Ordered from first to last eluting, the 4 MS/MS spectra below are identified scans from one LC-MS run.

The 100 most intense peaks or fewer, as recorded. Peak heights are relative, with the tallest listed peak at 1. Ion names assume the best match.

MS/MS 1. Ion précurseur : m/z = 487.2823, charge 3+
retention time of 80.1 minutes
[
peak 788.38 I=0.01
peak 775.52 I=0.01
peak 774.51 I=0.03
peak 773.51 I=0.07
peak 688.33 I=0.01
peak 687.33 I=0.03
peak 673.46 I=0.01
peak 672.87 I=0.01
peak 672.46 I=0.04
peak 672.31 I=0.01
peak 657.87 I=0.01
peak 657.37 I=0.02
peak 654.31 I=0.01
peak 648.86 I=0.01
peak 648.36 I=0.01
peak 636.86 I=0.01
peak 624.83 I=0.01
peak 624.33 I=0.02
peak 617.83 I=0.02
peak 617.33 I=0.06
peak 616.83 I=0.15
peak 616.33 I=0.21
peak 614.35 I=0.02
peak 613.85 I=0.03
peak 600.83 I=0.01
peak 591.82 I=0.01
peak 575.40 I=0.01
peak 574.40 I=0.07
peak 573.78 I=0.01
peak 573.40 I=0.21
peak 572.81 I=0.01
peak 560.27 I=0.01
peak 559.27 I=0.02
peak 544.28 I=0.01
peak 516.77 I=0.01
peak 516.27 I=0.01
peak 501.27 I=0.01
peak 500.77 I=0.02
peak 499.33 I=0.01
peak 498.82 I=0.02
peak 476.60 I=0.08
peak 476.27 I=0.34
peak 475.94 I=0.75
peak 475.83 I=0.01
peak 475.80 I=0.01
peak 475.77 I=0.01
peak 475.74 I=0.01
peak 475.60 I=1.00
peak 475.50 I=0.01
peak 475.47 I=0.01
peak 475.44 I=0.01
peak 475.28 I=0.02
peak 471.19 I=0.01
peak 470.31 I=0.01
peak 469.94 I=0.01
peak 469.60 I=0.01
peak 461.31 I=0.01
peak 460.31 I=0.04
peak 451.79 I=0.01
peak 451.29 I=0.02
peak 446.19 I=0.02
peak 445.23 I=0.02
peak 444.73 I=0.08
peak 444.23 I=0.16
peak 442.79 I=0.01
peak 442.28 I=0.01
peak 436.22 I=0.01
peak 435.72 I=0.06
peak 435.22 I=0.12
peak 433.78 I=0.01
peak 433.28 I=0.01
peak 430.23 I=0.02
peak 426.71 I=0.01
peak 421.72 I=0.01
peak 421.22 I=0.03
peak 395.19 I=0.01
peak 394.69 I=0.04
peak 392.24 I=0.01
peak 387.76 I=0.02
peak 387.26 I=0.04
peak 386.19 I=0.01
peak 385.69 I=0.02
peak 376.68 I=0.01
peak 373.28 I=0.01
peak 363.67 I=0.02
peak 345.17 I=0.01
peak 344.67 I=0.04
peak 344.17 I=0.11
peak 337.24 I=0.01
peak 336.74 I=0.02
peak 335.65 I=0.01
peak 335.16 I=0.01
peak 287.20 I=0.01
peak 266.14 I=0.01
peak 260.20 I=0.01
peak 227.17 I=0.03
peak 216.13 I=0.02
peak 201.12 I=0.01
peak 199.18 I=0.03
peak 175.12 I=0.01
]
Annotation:
  260.20 y2 +LK
  373.28 y3 +I
  460.31 y4 +S
  573.40 y5 +I
  287.20 y5^2
  672.46 y6 +V
  336.74 y6^2
  773.51 y7 +T
  387.26 y7^2
  451.29 y8^2 +Q
  216.13 b2 +SK
  446.19 b4 +DD
  559.27 b5 +L
  687.33 b6 +Q
  344.17 b6^2
  788.38 b7 +T
  394.69 b7^2
  444.23 b8^2 +V
  500.77 b9^2 +I
  544.28 b10^2 +S
  600.83 b11^2 +I
  657.37 b12^2 +L
  442.28 y8-H2O^2
  498.82 y9-H2O^2
  613.85 y11-H2O^2
  335.16 b6-H2O^2
  335.65 b6-NH3^2
  385.69 b7-H2O^2
  435.22 b8-H2O^2
  591.82 b11-H2O^2
  648.36 b12-H2O^2
  199.18 internal IL-CO
  201.12 internal TV
  227.17 internal IL
  337.24 y6^2 isotope
  344.67 b6^2 isotope
  345.17 b6^2 2nd isotope
  386.19 b7-H2O^2 isotope
  387.76 y7^2 isotope
  395.19 b7^2 isotope
  435.72 b8-H2O^2 isotope
  436.22 b8-H2O^2 2nd isotope
  442.79 y8-H2O^2 isotope
  444.73 b8^2 isotope
  445.23 b8^2 2nd isotope
  451.79 y8^2 isotope
  461.31 y4 isotope
  499.33 y9-H2O^2 isotope
  501.27 b9^2 isotope
  560.27 b5 isotope
  574.40 y5 isotope
  575.40 y5 2nd isotope
  614.35 y11-H2O^2 isotope
  648.86 b12-H2O^2 isotope
  657.87 b12^2 isotope
  673.46 y6 isotope
  688.33 b6 isotope
  774.51 y7 isotope
  775.52 y7 2nd isotope
Top hit: SKDDLQTVISILK (prob. 99%)
Intensity explained: 37%
Backbone bonds with an ion: 10 of 12
Precursor neutral mass: 1458.825 Da

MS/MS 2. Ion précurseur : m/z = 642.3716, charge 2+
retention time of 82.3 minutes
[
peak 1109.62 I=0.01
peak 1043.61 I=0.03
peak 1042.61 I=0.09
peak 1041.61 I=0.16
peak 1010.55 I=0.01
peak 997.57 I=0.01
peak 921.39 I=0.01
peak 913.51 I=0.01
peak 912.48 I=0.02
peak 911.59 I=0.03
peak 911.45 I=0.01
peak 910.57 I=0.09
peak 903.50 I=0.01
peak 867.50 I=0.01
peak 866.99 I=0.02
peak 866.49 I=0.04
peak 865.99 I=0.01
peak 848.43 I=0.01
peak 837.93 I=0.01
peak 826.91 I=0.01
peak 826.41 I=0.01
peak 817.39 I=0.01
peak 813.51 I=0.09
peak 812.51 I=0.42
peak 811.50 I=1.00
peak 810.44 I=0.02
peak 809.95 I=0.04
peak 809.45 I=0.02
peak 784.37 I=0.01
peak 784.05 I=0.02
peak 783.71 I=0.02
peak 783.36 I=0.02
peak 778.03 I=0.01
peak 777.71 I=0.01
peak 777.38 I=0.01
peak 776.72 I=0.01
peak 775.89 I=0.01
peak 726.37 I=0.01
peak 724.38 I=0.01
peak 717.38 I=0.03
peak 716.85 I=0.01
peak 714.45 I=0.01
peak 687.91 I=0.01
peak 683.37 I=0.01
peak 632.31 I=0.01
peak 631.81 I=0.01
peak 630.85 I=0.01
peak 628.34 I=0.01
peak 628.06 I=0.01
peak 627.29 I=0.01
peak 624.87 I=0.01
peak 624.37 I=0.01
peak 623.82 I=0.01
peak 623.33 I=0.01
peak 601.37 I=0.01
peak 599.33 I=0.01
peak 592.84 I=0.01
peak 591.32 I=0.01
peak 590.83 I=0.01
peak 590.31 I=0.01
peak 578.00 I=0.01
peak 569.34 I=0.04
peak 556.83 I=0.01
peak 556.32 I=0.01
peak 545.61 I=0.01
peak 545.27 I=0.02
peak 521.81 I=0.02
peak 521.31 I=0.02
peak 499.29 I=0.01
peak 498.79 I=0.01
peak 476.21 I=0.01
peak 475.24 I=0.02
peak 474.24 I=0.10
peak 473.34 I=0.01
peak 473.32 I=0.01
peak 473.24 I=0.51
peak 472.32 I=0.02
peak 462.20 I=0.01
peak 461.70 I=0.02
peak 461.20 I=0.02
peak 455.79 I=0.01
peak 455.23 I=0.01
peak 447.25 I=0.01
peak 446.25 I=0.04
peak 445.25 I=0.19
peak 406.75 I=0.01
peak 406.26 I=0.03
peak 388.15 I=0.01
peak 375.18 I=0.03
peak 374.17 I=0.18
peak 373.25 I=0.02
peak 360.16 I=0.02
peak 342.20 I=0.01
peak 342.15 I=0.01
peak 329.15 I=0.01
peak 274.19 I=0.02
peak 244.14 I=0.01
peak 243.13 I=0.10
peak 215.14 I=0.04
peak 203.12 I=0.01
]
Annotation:
  274.19 y2 +VR
  373.25 y3 +V
  472.32 y4 +V
  601.37 y5 +E
  714.45 y6 +L
  811.50 y7 +P
  406.26 y7^2
  910.57 y8 +V
  455.79 y8^2
  1041.61 y9 +M
  521.31 y9^2
  243.13 b2 +LE
  374.17 b3 +M
  473.24 b4 +V
  683.37 b6 +PL
  1010.55 b9 +EVV
  1109.62 b10 +V
  455.23 b4-H2O
  215.14 a2
  445.25 a4
  342.15 internal EMV-H2O
  342.20 internal LEV
  360.16 internal EMV
  244.14 b2 isotope
  375.18 b3 isotope
  406.75 y7^2 isotope
  446.25 a4 isotope
  447.25 a4 2nd isotope
  474.24 b4 isotope
  521.81 y9^2 isotope
  812.51 y7 isotope
  813.51 y7 2nd isotope
  1042.61 y9 isotope
  1043.61 y9 2nd isotope
Top hit: LEMVPLEVVVR (prob. 99%)
Intensity explained: 80%
Backbone bonds with an ion: 9 of 10
Precursor neutral mass: 1282.729 Da

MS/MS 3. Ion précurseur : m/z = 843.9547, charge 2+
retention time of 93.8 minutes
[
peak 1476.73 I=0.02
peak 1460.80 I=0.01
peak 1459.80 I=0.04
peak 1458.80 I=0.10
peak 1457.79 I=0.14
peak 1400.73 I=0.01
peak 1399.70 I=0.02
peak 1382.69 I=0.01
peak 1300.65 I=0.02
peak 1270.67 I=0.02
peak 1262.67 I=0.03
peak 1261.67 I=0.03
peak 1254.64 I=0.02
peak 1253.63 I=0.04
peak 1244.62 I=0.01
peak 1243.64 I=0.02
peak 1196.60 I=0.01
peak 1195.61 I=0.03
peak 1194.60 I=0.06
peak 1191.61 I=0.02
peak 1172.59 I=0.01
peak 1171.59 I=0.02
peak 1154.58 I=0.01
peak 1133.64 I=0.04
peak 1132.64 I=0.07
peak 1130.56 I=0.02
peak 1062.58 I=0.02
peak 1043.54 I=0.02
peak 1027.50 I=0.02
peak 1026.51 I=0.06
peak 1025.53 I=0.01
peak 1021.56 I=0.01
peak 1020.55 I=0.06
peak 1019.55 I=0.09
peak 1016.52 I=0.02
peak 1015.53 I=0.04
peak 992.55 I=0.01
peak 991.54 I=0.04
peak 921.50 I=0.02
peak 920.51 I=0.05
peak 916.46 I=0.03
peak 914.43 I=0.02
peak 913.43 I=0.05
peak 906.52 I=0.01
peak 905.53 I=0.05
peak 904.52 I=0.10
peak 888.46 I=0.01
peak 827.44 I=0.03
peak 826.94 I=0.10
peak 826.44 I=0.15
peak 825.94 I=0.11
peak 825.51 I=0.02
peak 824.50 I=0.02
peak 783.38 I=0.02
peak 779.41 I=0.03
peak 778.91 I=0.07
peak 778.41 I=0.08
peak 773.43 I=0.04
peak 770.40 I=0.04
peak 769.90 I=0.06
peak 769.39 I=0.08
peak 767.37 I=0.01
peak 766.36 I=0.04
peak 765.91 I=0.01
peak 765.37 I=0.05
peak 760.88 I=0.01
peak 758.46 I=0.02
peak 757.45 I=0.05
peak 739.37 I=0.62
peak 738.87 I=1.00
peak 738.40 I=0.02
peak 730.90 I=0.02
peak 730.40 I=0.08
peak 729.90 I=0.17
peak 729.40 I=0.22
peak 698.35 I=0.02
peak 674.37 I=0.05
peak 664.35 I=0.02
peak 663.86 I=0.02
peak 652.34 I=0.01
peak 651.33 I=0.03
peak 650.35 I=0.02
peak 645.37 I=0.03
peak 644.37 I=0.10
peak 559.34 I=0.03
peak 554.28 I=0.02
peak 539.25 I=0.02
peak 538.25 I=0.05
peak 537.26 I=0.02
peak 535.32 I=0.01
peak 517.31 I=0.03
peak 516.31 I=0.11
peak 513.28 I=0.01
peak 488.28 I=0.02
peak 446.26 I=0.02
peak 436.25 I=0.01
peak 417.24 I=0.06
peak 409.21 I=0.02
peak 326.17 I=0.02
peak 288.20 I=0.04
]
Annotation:
  288.20 y2 +RL
  417.24 y3 +E
  516.31 y4 +V
  644.37 y5 +Q
  757.45 y6 +L
  904.52 y7 +F
  1019.55 y8 +D
  1132.64 y9 +L
  1261.67 y10 +E
  1457.79 y12 +PV
  729.40 y12^2
  783.38 b7
  1043.54 b9 +FL
  1171.59 b10 +Q
  1270.67 b11 +V
  1399.70 b12 +E
  778.41 b13^2 +R
  409.21 b4-NH3
  537.26 b5-H2O
  538.25 b5-NH3
  650.35 b6-H2O
  651.33 b6-NH3
  765.37 b7-H2O
  766.36 b7-NH3
  913.43 b8-NH3
  1025.53 b9-H2O
  1026.51 b9-NH3
  1253.63 b11-NH3
  769.39 b13-H2O^2
  326.17 internal PVE
  488.28 internal FLQV
  513.28 internal QVER
  554.28 internal PVELD
  517.31 y4 isotope
  539.25 b5-NH3 isotope
  645.37 y5 isotope
  652.34 b6-NH3 isotope
  729.90 y12^2 isotope
  730.40 y12^2 2nd isotope
  730.90 y12^2 3rd isotope
  758.46 y6 isotope
  767.37 b7-NH3 isotope
  769.90 b13-H2O^2 isotope
  770.40 b13-H2O^2 2nd isotope
  778.91 b13^2 isotope
  779.41 b13^2 2nd isotope
  905.53 y7 isotope
  906.52 y7 2nd isotope
  914.43 b8-NH3 isotope
  1020.55 y8 isotope
  1021.56 y8 2nd isotope
  1133.64 y9 isotope
  1172.59 b10 isotope
  1254.64 b11-NH3 isotope
  1262.67 y10 isotope
  1458.80 y12 isotope
  1459.80 y12 2nd isotope
  1460.80 y12 3rd isotope
Top hit: QTPVELDFLQVERL (prob. 99%)
Intensity explained: 49%
Backbone bonds with an ion: 11 of 13
Precursor neutral mass: 1685.895 Da

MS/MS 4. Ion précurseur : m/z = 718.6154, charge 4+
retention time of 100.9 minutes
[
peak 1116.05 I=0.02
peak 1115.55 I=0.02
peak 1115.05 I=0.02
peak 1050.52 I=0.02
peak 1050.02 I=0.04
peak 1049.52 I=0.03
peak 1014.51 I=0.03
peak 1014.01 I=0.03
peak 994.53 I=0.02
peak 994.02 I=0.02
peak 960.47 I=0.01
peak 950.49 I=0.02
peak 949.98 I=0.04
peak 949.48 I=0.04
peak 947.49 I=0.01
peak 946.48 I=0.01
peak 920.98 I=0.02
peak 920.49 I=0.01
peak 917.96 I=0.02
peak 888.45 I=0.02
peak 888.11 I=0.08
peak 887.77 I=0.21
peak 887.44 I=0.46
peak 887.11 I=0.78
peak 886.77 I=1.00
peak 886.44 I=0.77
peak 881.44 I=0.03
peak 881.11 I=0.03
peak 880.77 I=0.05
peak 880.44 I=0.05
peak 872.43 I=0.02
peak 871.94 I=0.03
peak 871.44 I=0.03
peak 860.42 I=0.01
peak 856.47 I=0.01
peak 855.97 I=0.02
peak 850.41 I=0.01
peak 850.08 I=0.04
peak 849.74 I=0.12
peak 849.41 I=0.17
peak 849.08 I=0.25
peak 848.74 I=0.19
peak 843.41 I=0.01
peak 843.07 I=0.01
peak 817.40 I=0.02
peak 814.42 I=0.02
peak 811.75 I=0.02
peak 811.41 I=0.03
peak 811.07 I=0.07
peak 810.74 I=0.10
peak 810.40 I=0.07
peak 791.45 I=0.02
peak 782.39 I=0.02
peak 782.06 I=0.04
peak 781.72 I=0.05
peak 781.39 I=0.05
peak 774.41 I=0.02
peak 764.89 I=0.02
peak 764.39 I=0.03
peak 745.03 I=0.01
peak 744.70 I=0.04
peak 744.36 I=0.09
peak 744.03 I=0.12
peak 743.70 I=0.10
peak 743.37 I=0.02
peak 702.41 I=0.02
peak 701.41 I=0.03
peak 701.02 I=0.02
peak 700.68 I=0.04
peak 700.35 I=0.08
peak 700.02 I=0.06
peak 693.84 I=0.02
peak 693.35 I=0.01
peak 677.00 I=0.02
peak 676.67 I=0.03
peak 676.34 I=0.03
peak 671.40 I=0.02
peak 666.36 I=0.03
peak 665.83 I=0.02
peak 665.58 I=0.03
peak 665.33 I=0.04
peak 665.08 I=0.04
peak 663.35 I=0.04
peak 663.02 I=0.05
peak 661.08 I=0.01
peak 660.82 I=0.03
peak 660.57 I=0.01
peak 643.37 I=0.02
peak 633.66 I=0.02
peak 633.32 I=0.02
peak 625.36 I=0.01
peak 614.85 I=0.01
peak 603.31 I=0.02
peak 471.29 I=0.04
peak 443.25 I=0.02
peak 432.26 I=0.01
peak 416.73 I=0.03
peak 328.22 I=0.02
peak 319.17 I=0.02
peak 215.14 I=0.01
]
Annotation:
  416.73 y7^2
  764.39 y14^2
  871.44 y16^2 +DV
  920.98 y17^2 +V
  949.48 y18^2 +G
  633.32 y18^3
  1014.01 y19^2 +E
  676.34 y19^3
  1049.52 y20^2 +A
  700.02 y20^3
  1115.05 y21^2 +M
  743.70 y21^3
  781.39 y22^3 +L
  810.40 y23^3 +S
  848.74 y24^3 +D
  886.44 y25^3 +L
  665.08 y25^4
  693.35 y26^4 +L
  215.14 b2 +TL
  328.22 b3 +L
  443.25 b4 +D
  643.37 b6 +SL
  774.41 b7 +M
  633.66 y18^3 isotope
  665.33 y25^4 isotope
  665.58 y25^4 2nd isotope
  665.83 y25^4 3rd isotope
  676.67 y19^3 isotope
  700.35 y20^3 isotope
  700.68 y20^3 2nd isotope
  701.02 y20^3 3rd isotope
  744.03 y21^3 isotope
  744.36 y21^3 2nd isotope
  744.70 y21^3 3rd isotope
  764.89 y14^2 isotope
  781.72 y22^3 isotope
  782.06 y22^3 2nd isotope
  782.39 y22^3 3rd isotope
  810.74 y23^3 isotope
  811.07 y23^3 2nd isotope
  811.41 y23^3 3rd isotope
  849.08 y24^3 isotope
  849.41 y24^3 2nd isotope
  849.74 y24^3 3rd isotope
  871.94 y16^2 isotope
  872.43 y16^2 2nd isotope
  886.77 y25^3 isotope
  887.11 y25^3 2nd isotope
  887.44 y25^3 3rd isotope
  949.98 y18^2 isotope
  950.49 y18^2 2nd isotope
  1014.51 y19^2 isotope
  1050.02 y20^2 isotope
  1050.52 y20^2 2nd isotope
  1115.55 y21^2 isotope
  1116.05 y21^2 2nd isotope
Top hit: TLLDSLMAEGVDVSGVISHDERPTTTK (prob. 99%)
Intensity explained: 82%
Backbone bonds with an ion: 13 of 26
Precursor neutral mass: 2870.432 Da

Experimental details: Proteolysis: trypsin. Spectra from LTQ Orbitrap Velos, fragmentation method CID.